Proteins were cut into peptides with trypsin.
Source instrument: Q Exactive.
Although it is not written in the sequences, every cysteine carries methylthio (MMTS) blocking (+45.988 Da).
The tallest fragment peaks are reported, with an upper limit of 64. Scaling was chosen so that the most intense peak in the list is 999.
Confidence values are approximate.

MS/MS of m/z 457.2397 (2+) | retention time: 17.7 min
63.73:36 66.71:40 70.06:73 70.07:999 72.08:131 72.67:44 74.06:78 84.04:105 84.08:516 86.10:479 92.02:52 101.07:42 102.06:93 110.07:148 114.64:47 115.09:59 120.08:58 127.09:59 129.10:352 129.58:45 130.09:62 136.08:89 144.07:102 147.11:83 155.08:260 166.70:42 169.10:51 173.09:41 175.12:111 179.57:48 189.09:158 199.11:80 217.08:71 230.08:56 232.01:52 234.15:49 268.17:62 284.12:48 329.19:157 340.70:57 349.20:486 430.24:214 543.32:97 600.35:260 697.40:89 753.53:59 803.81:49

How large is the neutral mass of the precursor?
912.465 Da, which is the difference m/z − 1.00728 multiplied by 2.

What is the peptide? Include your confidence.
1. DTPGLTPGR, 0.99

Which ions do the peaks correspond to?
[(70.07, "imm. P"), (74.06, "imm. T"), (86.10, "imm. L/I"), (127.09, "internal-PG-CO"), (155.08, "internal-PG"), (175.12, "y1"), (189.09, "a2"), (199.11, "internal-TP"), (217.08, "b2"), (268.17, "internal-PGL"), (329.19, "y3"), (349.20, "y7++"), (430.24, "y4"), (543.32, "y5"), (600.35, "y6"), (697.40, "y7")]

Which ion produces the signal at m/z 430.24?
m/z 430.24 corresponds to y4, i.e. the last 4 residues (TPGR), charge 1+.

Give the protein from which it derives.
Medium-chain specific acyl-CoA dehydrogenase, mitochondrial (LOC103505664, A0A3Q0IKI2), residues 97 to 105.

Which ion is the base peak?
mz=70.07; ion=imm. P; description=the immonium ion of proline

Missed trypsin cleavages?
It has none.